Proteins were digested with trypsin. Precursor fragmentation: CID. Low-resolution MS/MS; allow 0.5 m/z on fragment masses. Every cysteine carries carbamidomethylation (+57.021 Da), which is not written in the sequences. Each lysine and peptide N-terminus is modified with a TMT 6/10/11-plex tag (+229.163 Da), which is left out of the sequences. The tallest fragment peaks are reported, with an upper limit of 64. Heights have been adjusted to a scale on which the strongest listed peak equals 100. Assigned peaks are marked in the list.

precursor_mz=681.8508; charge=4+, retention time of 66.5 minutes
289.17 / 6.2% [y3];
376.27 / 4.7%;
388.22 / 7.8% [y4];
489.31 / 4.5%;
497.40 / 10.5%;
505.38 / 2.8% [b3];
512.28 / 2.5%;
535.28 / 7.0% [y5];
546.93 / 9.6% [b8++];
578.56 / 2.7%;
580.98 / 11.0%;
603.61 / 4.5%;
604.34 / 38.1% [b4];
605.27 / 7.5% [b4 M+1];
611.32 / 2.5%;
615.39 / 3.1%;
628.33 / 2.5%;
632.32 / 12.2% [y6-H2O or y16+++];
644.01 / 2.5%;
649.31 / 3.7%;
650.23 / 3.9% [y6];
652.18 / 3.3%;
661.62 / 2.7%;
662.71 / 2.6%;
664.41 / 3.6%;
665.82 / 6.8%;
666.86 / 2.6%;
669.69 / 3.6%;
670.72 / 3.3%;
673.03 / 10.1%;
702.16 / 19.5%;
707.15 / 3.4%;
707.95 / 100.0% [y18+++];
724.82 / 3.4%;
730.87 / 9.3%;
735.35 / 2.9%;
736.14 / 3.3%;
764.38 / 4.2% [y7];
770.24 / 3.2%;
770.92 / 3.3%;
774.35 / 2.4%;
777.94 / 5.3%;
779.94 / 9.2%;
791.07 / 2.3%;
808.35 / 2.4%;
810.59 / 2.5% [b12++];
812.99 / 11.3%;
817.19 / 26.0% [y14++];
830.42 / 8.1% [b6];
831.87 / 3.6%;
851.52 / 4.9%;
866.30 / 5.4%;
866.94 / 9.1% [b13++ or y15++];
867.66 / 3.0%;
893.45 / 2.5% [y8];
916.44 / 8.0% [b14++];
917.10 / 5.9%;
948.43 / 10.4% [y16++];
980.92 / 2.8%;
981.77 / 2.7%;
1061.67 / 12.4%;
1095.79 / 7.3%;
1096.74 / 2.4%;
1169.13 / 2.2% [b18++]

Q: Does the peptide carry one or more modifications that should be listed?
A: No, nothing to report.

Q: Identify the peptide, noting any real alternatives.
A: TSSVPEYVYNLHLVENDFVGGR (99%)

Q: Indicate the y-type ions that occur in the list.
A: y3, y4, y5, y6, y7, y8, y14, y16 and y18.

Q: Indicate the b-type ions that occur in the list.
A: b3, b4, b6, b8, b12, b14 and b18.